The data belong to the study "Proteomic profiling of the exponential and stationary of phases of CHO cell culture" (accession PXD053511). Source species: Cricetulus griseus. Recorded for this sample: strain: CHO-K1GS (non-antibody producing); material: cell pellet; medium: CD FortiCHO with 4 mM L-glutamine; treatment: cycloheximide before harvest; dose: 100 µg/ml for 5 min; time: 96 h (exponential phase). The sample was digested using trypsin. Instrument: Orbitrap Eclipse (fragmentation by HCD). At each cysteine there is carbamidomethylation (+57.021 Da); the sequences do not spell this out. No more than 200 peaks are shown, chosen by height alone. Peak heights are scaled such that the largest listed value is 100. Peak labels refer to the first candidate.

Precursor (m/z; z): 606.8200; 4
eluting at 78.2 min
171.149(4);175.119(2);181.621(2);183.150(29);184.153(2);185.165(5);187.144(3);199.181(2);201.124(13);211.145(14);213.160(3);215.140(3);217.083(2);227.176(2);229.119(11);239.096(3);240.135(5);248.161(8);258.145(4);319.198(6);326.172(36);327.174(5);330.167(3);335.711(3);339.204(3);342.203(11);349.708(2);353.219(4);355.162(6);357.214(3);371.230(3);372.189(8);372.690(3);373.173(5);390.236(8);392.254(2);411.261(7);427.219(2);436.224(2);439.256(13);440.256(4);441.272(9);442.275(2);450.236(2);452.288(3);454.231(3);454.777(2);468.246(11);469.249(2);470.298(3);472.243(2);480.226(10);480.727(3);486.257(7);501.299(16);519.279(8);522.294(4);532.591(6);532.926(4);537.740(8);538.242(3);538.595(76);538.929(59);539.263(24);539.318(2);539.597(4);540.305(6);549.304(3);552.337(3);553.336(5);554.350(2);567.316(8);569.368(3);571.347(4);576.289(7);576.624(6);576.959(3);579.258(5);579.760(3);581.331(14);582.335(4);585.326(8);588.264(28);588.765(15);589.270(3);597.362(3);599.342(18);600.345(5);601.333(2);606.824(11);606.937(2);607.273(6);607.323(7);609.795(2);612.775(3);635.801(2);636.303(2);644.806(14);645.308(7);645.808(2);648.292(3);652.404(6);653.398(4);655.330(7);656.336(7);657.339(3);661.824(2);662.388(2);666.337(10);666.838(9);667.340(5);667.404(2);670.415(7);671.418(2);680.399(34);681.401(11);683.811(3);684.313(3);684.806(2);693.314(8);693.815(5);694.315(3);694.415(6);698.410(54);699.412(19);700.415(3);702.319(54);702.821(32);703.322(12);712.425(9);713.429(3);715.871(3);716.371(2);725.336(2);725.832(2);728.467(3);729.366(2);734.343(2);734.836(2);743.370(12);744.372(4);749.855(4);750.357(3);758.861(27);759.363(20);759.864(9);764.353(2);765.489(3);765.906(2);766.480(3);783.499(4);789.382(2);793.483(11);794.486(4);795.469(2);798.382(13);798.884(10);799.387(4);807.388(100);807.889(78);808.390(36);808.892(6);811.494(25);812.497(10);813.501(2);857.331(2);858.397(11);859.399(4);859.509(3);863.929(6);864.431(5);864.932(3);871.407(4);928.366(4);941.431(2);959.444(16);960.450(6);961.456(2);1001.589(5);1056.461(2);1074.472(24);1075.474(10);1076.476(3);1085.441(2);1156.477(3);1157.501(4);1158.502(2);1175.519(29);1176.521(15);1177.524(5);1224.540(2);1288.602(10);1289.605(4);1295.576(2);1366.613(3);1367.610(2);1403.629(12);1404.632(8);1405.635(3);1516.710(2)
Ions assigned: y2 248.161, y3 319.198, y4 390.236, y5 519.279, y6 656.336, y7 743.370, y7²⁺ 372.189, y8 858.397, y9 959.444, y9²⁺ 480.226, y10 1074.472, y10²⁺ 537.740, y11 1175.519, y11²⁺ 588.264, y12 1288.602, y12²⁺ 644.806, y13 1403.629, y13²⁺ 702.319, y14 1516.710, y14²⁺ 758.861, y15²⁺ 807.388, y15³⁺ 538.595, y16²⁺ 863.929, y16³⁺ 576.289, b2 258.145, b3 373.173, b4 486.257, b5 599.342, b6 698.410, b6²⁺ 349.708, b7 811.494, b8²⁺ 454.777, y9-H2O 941.431, y10-H2O 1056.461, y11-H2O 1157.501, y11-H2O²⁺ 579.258, y12-H2O²⁺ 635.801, y13-H2O²⁺ 693.314, y14-H2O²⁺ 749.855, y15-H2O²⁺ 798.382, b2-H2O 240.135, b3-H2O 355.162, b4-H2O 468.246, b5-H2O 581.331, b6-H2O 680.399, b7-H2O 793.483, a5 571.347, a6 670.415, a7 783.499, precursor⁴⁺ 606.824, internal LP-CO 183.150, internal LV-CO 185.165, internal LT-CO 187.144, internal IL-CO 199.181, internal DI-CO 201.124, internal LP 211.145, internal LV 213.160, internal LT 215.140, internal TD 217.083, internal IL 227.176, internal DI 229.119, internal PLD 326.172, internal DLT 330.167, internal DIL 342.203, internal KDI 357.214, internal LPLD 439.256, internal DILV 441.272, internal KDIL 470.298, internal PLDLT 540.305, internal PLDLTD 655.330, internal LP-CO iso1 184.153, internal PLD iso1 327.174, y7²⁺ iso1 372.690, internal LPLD iso1 440.256, internal DILV iso1 442.275, b4-H2O iso1 469.249, y9²⁺ iso1 480.727, y10²⁺ iso1 538.242, y15³⁺ iso1 538.929, y15³⁺ iso2 539.263, y15³⁺ iso3 539.597, y16³⁺ iso1 576.624, y16³⁺ iso2 576.959, y11-H2O²⁺ iso1 579.760, b5-H2O iso1 582.335, y11²⁺ iso1 588.765, y11²⁺ iso2 589.270, b5 iso1 600.345, y12-H2O²⁺ iso1 636.303, y12²⁺ iso1 645.308, y12²⁺ iso2 645.808, y6 iso1 657.339, a6 iso1 671.418, b6-H2O iso1 681.401, y13-H2O²⁺ iso1 693.815, y13-H2O²⁺ iso2 694.315, b6 iso1 699.412, b6 iso2 700.415, y13²⁺ iso1 702.821, y13²⁺ iso2 703.322, y7 iso1 744.372, y14-H2O²⁺ iso1 750.357, y14²⁺ iso1 759.363, y14²⁺ iso2 759.864, b7-H2O iso1 794.486, y15-H2O²⁺ iso1 798.884, y15-H2O²⁺ iso2 799.387, y15²⁺ iso1 807.889, y15²⁺ iso2 808.390, y15²⁺ iso3 808.892, b7 iso1 812.497, b7 iso2 813.501, y8 iso1 859.399, y16²⁺ iso1 864.431, y16²⁺ iso2 864.932, y9 iso1 960.450, y9 iso2 961.456, y10 iso1 1075.474, y10 iso2 1076.476, y11-H2O iso1 1158.502, y11 iso1 1176.521, y11 iso2 1177.524, y12 iso1 1289.605, y13 iso1 1404.632, y13 iso2 1405.635
Top hit: EKDILVLPLDLTDTDSHEAATK
Posterior probability: 0.99
Runners-up: none
Explained intensity: 84%
Bond coverage: 19 of 21
Order taken from the database: E1-K2, T21-K22